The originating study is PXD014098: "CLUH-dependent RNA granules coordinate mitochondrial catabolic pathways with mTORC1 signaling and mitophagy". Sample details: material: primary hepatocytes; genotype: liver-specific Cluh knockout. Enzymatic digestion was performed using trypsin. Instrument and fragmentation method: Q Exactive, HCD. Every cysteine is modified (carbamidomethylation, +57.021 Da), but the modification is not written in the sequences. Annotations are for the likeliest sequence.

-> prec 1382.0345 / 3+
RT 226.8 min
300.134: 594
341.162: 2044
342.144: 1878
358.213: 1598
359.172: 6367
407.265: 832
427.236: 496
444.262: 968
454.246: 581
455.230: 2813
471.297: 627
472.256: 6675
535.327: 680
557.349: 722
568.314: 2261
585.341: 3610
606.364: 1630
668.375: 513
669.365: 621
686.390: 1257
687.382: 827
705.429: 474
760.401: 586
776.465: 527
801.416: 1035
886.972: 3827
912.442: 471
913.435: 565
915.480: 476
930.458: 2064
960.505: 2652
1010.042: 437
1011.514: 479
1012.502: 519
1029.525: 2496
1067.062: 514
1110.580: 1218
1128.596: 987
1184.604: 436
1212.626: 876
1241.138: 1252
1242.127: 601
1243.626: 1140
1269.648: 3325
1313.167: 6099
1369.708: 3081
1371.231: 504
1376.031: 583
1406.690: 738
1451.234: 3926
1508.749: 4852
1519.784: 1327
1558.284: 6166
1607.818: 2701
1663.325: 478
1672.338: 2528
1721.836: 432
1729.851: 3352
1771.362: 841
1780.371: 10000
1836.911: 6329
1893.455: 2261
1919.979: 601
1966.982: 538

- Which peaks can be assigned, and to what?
  341.162 [b3-H2O]; 342.144 [b3-NH3]; 358.213 [internal-PFL]; 359.172 [b3]; 407.265 [y3]; 444.262 [a4]; 454.246 [b4-H2O]; 455.230 [b4-NH3]; 471.297 [internal-PFLI]; 472.256 [b4]; 535.327 [y4]; 557.349 [a5]; 568.314 [b5-NH3]; 585.341 [b5]; 606.364 [y5]; 668.375 [b6-H2O]; 669.365 [b6-NH3]; 686.390 [b6]; 705.429 [y6]; 760.401 [y13++]; 776.465 [y7]; 801.416 [b7]; 886.972 [y15++]; 912.442 [b8-H2O]; 913.435 [b8-NH3]; 930.458 [b8]; 960.505 [y16++]; 1010.042 [y17++]; 1011.514 [b9-H2O]; 1012.502 [b9-NH3]; 1029.525 [b9]; 1067.062 [y18++]; 1110.580 [y19++]; 1128.596 [b10]; 1212.626 [y21++]; 1241.138 [y22++]; 1243.626 [b11]; 1269.648 [y23++]; 1313.167 [b24++]; 1369.708 [y25++]; 1376.031 [p-H2O+++]; 1406.690 [b12]; 1451.234 [y26++]; 1508.749 [y27++]; 1519.784 [b13]; 1558.284 [y28++]; 1607.818 [y29++]; 1663.325 [y30-H2O++]; 1672.338 [y30++]; 1729.851 [y31++]; 1771.362 [y32-H2O++]; 1780.371 [y32++]; 1836.911 [y33++]; 1893.455 [y34++]; 1966.982 [y35++]

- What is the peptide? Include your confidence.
    NPFLITDEVVDYISGGGFSNVFPRPPYQEEAVAQFLK (high, 99%)

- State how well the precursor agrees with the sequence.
  Taking 1382.0283 as the calculated m/z, the error equals +4.5 ppm.